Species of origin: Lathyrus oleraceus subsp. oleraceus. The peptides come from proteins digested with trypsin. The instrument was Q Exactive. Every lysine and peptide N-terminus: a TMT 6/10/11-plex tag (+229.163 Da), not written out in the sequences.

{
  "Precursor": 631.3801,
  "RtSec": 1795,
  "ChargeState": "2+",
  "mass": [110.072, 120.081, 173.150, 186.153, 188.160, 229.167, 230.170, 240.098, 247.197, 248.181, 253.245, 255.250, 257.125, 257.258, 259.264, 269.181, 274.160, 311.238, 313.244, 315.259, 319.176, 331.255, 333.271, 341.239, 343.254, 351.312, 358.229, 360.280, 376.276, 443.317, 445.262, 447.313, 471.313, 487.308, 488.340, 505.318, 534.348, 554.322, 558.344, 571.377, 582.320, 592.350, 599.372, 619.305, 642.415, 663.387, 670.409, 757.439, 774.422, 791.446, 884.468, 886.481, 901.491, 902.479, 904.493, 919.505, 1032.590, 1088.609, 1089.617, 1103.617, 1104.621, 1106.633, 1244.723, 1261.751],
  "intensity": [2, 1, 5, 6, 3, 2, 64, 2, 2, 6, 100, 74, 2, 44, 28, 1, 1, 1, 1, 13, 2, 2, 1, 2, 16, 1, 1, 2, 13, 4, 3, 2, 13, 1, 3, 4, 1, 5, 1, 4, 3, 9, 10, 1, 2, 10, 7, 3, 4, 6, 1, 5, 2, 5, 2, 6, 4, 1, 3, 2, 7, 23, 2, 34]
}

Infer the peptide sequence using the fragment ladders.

The 2+ precursor ion, m/z 631.3801, has neutral mass 1260.746 Da.

y series, C-terminal residue first, counted from water plus a proton (19.018):
y1 376.276: +357.258 = K(+229.16)
y2 505.318: +129.042 = E
y3 592.350: +87.032 = S
y4 663.387: +71.037 = A
y5 791.446: +128.059 = Q
y6 919.505: +128.059 = Q
Interval from the last y ion to the full peptide (MH+): 342.25 = L/I with the terminal +229.16

Reading the b ions from the N-terminus, with a proton (1.007) as the start:
b1 343.254: +342.247 = L/I with the terminal +229.16
b2 471.313: +128.059 = Q
b3 599.372: +128.059 = Q
b4 670.409: +71.037 = A
b5 757.439: +87.030 = S
b6 886.481: +129.042 = E
What is left from the last b ion to MH+ less water: 357.26 = K(+229.16)

The sequence assigned to this spectrum is LQQASEK, and its computed mass is 1260.744 Da. Note that the steps do not separate L from I.

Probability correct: 0.99
Peak assignments:
  376.28 y1
  505.32 y2
  592.35 y3
  663.39 y4
  791.45 y5
  919.51 y6
  343.25 b1
  471.31 b2
  599.37 b3
  670.41 b4
  757.44 b5
  886.48 b6
  487.31 y2-H2O
  774.42 y5-NH3
  901.49 y6-H2O
  902.48 y6-NH3
  315.26 a1
  443.32 a2
  571.38 a3
  642.42 a4
  1261.75 prec
  230.17 cleaved tag